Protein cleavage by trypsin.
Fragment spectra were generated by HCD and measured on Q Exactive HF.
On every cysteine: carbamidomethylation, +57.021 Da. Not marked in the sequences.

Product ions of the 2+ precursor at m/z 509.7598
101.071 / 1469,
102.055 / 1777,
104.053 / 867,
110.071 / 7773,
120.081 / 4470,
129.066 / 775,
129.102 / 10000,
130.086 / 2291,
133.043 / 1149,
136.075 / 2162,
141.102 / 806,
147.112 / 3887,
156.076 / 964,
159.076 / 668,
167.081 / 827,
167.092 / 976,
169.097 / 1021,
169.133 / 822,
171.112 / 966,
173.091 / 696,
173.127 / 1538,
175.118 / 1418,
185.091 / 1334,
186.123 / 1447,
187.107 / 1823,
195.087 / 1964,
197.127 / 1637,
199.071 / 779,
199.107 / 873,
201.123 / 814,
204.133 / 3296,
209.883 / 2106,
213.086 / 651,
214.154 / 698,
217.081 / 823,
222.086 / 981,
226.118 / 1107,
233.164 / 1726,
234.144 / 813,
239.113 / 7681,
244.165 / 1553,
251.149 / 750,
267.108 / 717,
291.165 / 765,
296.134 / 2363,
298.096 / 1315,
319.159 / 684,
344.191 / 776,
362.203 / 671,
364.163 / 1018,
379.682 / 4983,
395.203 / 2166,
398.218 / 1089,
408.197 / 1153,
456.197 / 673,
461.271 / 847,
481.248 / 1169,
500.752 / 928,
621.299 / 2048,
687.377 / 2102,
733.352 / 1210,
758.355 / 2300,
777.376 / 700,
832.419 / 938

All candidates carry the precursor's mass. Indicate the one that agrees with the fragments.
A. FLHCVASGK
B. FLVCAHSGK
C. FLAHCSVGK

A - FLHCVASGK. Matching the b and y ions to the spectrum gives 10 for A, 6 for B and 5 for C.

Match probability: 99%
Marked peaks:
ion	m/z
H immonium	110.071
F immonium	120.081
y1-H2O	129.102
y1-NH3	130.086
C(cam) immonium	133.043
y1	147.112
y4-NH3²⁺	173.091
y2-H2O	186.123
y2-NH3	187.107
y2	204.133
a2	233.164
y3	291.165
y4-H2O	344.191
y4	362.203
y7²⁺	379.682
b3	398.218
b7²⁺	408.197
y5	461.271
precursor-H2O²⁺	500.752
y6	621.299
y7	758.355